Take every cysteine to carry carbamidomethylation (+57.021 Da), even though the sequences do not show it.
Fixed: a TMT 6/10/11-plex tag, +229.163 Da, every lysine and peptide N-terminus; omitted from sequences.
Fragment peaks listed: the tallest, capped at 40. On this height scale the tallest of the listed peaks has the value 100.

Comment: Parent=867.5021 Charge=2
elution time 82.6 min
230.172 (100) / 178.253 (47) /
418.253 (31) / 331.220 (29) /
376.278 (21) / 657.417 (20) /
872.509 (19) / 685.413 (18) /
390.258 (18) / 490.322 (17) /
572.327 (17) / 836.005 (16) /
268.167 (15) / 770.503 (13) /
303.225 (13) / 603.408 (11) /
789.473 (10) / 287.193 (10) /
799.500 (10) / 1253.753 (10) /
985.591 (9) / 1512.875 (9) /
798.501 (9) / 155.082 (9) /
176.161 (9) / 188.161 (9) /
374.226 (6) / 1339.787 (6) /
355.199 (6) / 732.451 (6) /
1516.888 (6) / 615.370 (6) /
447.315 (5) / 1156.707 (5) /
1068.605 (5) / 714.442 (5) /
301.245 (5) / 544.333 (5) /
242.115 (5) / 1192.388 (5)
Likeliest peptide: TSPGLIM[+15.9949]GELNK (0.99)
Modified residues: oxidation on M7
Elemental formula: C70[13C]8H134N16[15N]2O23S
Protein match: Beta-lactamase domain protein (Dhaf_1013, B8FYI6)
Residues: 105-116
Neutral mass: 1732.990 Da
What each peak is:
230.172 (100) (tag ion) / 178.253 (47) (none) /
418.253 (31) (b2) / 331.220 (29) (b1) /
376.278 (21) (y1) / 657.417 (20) (a5) /
872.509 (19) (y6-CH4SO) / 685.413 (18) (b5) /
390.258 (18) (a2) / 490.322 (17) (y2) /
572.327 (17) (b4) / 836.005 (16) (none) /
268.167 (15) (PGL internal) / 770.503 (13) (a6) /
303.225 (13) (a1) / 603.408 (11) (y3) /
789.473 (10) (y5) / 287.193 (10) (none) /
799.500 (10) (none) / 1253.753 (10) (none) /
985.591 (9) (y7-CH4SO) / 1512.875 (9) (none) /
798.501 (9) (b6) / 155.082 (9) (none) /
176.161 (9) (none) / 188.161 (9) (none) /
374.226 (6) (none) / 1339.787 (6) (y11-CH4SO) /
355.199 (6) (SPGL internal) / 732.451 (6) (y4) /
1516.888 (6) (none) / 615.370 (6) (none) /
447.315 (5) (none) / 1156.707 (5) (none) /
1068.605 (5) (none) / 714.442 (5) (y4-H2O) /
301.245 (5) (none) / 544.333 (5) (a4) /
242.115 (5) (SPG internal) / 1192.388 (5) (none)

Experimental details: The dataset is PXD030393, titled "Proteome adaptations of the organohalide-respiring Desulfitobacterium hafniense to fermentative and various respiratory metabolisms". Sample source (organism): Desulfitobacterium hafniense DCB-2. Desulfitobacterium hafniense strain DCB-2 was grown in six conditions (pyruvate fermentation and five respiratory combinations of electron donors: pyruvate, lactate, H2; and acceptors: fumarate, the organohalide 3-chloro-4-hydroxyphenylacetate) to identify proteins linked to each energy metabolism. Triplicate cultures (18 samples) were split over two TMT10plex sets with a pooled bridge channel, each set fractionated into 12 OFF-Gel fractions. Sample conditions: strain: DCB-2; material: cells; extract: OFF-Gel peptide fraction; fraction: 07. Proteins were subjected to digestion with trypsin. Which instrument and fragmentation? Orbitrap Fusion Lumos and HCD.